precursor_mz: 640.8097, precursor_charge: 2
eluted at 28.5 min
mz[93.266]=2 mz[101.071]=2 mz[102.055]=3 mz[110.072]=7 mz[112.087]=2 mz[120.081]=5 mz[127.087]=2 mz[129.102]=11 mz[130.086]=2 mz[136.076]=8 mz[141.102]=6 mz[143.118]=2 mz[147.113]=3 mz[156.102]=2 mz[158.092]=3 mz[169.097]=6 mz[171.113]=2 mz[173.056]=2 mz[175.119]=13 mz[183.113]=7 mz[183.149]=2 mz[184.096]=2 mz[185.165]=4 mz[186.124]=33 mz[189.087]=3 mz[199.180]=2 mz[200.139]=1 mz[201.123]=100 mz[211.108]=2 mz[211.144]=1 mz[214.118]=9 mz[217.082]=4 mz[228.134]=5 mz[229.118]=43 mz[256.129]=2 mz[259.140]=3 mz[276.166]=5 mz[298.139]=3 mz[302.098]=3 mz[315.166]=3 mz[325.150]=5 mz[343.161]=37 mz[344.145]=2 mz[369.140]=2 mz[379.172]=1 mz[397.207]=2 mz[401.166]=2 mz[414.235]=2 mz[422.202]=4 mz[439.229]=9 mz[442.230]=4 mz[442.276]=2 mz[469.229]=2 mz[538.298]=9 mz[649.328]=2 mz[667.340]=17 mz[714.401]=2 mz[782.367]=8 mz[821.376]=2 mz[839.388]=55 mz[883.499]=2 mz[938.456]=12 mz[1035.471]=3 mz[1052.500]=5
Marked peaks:
m/z 175.12: y(1)
m/z 276.17: y(2)
m/z 439.23: y(3)
m/z 538.30: y(4)
m/z 667.34: y(5)
m/z 782.37: y(6)
m/z 839.39: y(7)
m/z 938.46: y(8)
m/z 1052.50: y(9)
m/z 229.12: b(2)
m/z 343.16: b(3)
m/z 442.23: b(4)
m/z 158.09: y(1)-17
m/z 259.14: y(2)-17
m/z 422.20: y(3)-17
m/z 649.33: y(5)-18
m/z 821.38: y(7)-18
m/z 1035.47: y(9)-17
m/z 211.11: b(2)-18
m/z 325.15: b(3)-18
m/z 201.12: a(2)
m/z 315.17: a(3)
m/z 414.24: a(4)
m/z 173.06: int(GD)
m/z 186.12: int(NV-28)
m/z 200.14: int(LN-28)
m/z 214.12: int(NV)
m/z 228.13: int(LN)
m/z 302.10: int(GDE)
m/z 344.15: int(DEV)
m/z 401.17: int(VGDE)
m/z 102.06: immonium E
m/z 112.09: immonium R-17
m/z 136.08: immonium Y
Candidates:
* DLNVGDEVYTR (firm)
Modified residues: none
Formula: C54H85N15O21
Calculated monoisotopic mass: 1279.6044 Da
Explained intensity: 81%
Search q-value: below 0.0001
Taxon: Aliivibrio salmonicida
Observed mass: 1279.605 Da
Residues the ladder does not order: D1-L2

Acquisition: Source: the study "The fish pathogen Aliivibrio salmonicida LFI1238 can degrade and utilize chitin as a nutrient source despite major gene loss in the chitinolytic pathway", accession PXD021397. The sample was taken from Aliivibrio salmonicida LFI1238. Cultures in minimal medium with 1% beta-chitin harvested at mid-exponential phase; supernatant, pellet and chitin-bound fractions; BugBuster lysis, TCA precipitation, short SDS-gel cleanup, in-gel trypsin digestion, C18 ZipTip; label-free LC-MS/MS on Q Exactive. Cleavage enzyme: trypsin. Data were collected with HCD fragmentation on Q Exactive.